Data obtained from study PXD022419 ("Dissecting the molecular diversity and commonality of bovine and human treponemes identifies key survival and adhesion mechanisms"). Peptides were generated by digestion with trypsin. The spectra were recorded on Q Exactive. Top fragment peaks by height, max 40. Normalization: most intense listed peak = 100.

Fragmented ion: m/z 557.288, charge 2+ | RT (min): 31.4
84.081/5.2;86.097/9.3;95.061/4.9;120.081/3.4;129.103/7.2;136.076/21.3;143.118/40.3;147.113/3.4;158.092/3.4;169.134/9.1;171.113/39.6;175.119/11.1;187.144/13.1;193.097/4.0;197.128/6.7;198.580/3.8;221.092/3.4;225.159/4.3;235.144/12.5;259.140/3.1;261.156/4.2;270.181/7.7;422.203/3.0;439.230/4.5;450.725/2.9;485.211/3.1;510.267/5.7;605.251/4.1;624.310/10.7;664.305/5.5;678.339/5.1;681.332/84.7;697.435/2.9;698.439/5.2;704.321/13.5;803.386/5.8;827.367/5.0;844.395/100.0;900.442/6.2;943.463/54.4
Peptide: AVVYGNAYTR
Confidence: very high
PTMs: none
Formula: C50H76N14O15
Matched intensity: 75%
Cleavages seen: 7 of 9
Precursor neutral mass: 1112.561 Da
Order not fixed by the main ion series: A1-V2, Y8-T9
Labelled peaks:
  175.119 y1+
  439.230 y3+
  510.267 y4+
  624.310 y5+
  681.332 y6+
  844.395 y7+
  943.463 y8+
  171.113 b2+
  270.181 b3+
  158.092 y1-NH3+
  259.140 y2-NH3+
  422.203 y3-NH3+
  664.305 y6-NH3+
  827.367 y7-NH3+
  143.118 a2+
  193.097 internal YG-CO
  221.092 internal YG
  136.076 immonium Y
Probable co-eluting peptide: TLPVVDNDNK, 2+, precursor 557.79. Ions: y1+ 147.113, y2+ 261.156, y5+ 605.251, y6+ 704.321, y7+ 803.386, y8+ 900.442